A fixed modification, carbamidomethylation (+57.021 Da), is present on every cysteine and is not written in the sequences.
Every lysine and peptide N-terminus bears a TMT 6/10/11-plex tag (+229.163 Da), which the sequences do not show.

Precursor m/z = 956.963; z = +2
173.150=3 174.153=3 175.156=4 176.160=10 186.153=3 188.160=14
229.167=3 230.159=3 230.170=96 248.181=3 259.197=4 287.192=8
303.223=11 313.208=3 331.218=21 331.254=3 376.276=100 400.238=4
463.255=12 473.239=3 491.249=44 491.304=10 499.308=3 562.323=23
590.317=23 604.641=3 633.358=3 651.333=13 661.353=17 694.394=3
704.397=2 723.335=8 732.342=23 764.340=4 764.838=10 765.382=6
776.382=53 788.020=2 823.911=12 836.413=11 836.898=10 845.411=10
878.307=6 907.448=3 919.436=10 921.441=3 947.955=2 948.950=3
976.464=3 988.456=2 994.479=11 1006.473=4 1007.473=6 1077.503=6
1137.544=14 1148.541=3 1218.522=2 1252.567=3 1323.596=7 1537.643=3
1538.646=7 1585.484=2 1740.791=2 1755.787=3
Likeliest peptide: TCVADE(+14.02)SAANCDK
Match confidence: very likely, 90%
Chemical formula: C71[13C]8H131N19[15N]2O29S2
Cleavages seen: 12 of 12
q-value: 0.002
Protein: Albumin (Alb, P07724)
Taxon: Mus musculus
Residues the ladder does not order: none
Ion assignments:
m/z 230.170: intact tag
m/z 303.223: a1
m/z 331.218: b1
m/z 376.276: y1
m/z 463.255: a2
m/z 473.239: b2-H2O
m/z 491.249: b2
m/z 491.304: y2
m/z 562.323: a3
m/z 590.317: b3
m/z 633.358: a4
m/z 651.333: y3
m/z 661.353: b4
m/z 765.382: y4
m/z 776.382: b5
m/z 836.413: y5
m/z 907.448: y6
m/z 919.436: b6
m/z 947.955: parent-H2O²⁺
m/z 976.464: y7-H2O
m/z 988.456: b7-H2O
m/z 994.479: y7
m/z 1006.473: b7
m/z 1077.503: b8
m/z 1137.544: y8
m/z 1148.541: b9
m/z 1252.567: y9
m/z 1323.596: y10
m/z 1537.643: b12

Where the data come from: Taxonomy: Mus musculus. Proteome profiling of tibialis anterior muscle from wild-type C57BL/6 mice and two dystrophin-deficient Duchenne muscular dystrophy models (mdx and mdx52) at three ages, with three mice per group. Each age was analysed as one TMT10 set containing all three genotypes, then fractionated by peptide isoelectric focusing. Conditions of this sample: strain: C57BL/6 background; material: tibialis anterior muscle; health: mixed: healthy and Duchenne muscular dystrophy models; multiplexed genotypes: wild type, mdx, mdx52 (3 mice each); fraction: IEF fraction 28. Proteolysis: trypsin. These are HCD spectra acquired on Q Exactive.